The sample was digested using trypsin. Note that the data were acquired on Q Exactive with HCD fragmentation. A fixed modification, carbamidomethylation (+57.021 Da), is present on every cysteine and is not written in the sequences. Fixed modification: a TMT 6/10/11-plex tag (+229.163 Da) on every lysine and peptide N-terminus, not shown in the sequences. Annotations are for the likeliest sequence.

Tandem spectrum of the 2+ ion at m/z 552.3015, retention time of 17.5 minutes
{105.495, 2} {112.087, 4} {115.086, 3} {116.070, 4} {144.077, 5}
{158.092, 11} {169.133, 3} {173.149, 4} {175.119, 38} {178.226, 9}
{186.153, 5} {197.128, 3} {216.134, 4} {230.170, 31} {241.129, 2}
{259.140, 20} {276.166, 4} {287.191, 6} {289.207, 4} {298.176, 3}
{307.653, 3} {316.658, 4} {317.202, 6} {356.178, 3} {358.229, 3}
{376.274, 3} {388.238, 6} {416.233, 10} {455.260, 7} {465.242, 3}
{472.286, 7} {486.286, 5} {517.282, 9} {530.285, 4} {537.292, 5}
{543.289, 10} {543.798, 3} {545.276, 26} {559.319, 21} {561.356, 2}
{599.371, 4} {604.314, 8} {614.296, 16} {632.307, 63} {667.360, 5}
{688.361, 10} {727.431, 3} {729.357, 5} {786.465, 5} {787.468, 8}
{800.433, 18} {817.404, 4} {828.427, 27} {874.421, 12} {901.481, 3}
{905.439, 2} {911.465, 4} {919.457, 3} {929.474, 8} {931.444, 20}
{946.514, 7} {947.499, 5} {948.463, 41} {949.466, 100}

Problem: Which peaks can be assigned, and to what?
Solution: 175.12 y1 | 276.17 y2 | 472.29 y4 | 559.32 y5 | 688.36 y6 | 817.40 y7 | 287.19 b1 | 416.23 b2 | 545.28 b3 | 632.31 b4 | 729.36 b5 | 828.43 b6 | 929.47 b7 | 158.09 y1-NH3 | 259.14 y2-NH3 | 455.26 y4-NH3 | 614.30 b4-H2O | 911.47 b7-H2O | 388.24 a2 | 517.28 a3 | 604.31 a4 | 800.43 a6 | 901.48 a7 | 543.29 precursor-H2O++ | 169.13 internal PV-CO | 197.13 internal PV | 298.18 internal PVT | 112.09 imm R-NH3 | 230.17 cleaved tag

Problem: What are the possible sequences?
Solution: GEESPVTR, high